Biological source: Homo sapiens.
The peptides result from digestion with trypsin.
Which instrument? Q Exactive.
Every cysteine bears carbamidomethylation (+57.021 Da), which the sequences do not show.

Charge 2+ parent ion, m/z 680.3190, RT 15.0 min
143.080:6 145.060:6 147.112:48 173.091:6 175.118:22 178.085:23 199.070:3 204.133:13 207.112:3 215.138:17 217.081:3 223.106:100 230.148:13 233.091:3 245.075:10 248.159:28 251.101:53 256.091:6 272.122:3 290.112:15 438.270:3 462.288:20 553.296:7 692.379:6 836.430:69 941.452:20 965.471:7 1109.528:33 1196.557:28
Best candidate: YSGSEGSTQ(+0.98)TLTK [probable]
Mods: deamidation on Q9
Chemical formula: C56H90N14O25
Precursor error: +2.4 ppm
Bond coverage: 8 of 12
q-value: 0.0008
Organism: Homo sapiens
Neutral mass: 1358.623 Da
Interpreted peaks:
mz,ion
147.112,y1
248.159,y2
462.288,y4
692.379,y6
836.430,y8
965.471,y9
1109.528,y11
1196.557,y12
251.101,b2
230.148,y2-18
233.091,b2-18
290.112,b3-18
223.106,a2
145.060,int. SG
199.070,int. SE-18
215.138,int. TL
217.081,int. SE